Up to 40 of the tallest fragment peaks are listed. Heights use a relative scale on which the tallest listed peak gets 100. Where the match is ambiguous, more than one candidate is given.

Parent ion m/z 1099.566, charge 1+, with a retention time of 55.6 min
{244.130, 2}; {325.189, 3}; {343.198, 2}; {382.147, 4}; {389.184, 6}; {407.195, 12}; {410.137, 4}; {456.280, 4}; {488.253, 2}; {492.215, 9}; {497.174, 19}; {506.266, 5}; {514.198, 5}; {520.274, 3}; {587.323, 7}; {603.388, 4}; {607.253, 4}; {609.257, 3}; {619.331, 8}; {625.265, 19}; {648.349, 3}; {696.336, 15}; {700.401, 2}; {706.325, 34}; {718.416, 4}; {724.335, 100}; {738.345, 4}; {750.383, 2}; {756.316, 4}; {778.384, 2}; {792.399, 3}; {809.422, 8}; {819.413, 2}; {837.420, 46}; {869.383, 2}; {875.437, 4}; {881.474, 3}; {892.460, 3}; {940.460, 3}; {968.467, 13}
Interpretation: SMYDKVLML
Assignment confidence: secure
Modifications: none; Molecular formula: C49H82N10O14S2; Intensity explained: 81%; Bond coverage: 7 of 8; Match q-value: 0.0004; Protein: General transcription factor 3C polypeptide 5 (GTF3C5, Q9Y5Q8); Location: 144-152; Organism: Homo sapiens; Observed mass: 1098.559 Da; Order taken from the database: S1-M2
Fragment ions:
{244.130, 2} (internal-DK); {325.189, 3} (n/a); {343.198, 2} (internal-DKV); {382.147, 4} (b3); {389.184, 6} (n/a); {407.195, 12} (internal-YDK); {410.137, 4} (internal-MYD); {456.280, 4} (internal-DKVL); {488.253, 2} (n/a); {492.215, 9} (n/a); {497.174, 19} (b4); {506.266, 5} (internal-YDKV); {514.198, 5} (n/a); {520.274, 3} (n/a); {587.323, 7} (n/a); {603.388, 4} (y5); {607.253, 4} (b5-18); {609.257, 3} (n/a); {619.331, 8} (n/a); {625.265, 19} (b5); {648.349, 3} (n/a); {696.336, 15} (a6); {700.401, 2} (y6-18); {706.325, 34} (b6-18); {718.416, 4} (y6); {724.335, 100} (b6); {738.345, 4} (n/a); {750.383, 2} (n/a); {756.316, 4} (n/a); {778.384, 2} (n/a); {792.399, 3} (n/a); {809.422, 8} (a7); {819.413, 2} (b7-18); {837.420, 46} (b7); {869.383, 2} (n/a); {875.437, 4} (n/a); {881.474, 3} (y7); {892.460, 3} (n/a); {940.460, 3} (a8); {968.467, 13} (b8)

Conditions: Sample organism: Homo sapiens. Conditions of this sample: material: pancreatic islets; clinical group: non-diabetic donor; treatment: none (untreated); extract: HLA class I-bound peptides (W6/32 immunoprecipitation). No protease step here; the peptides were measured undigested. Run on timsTOF SCP.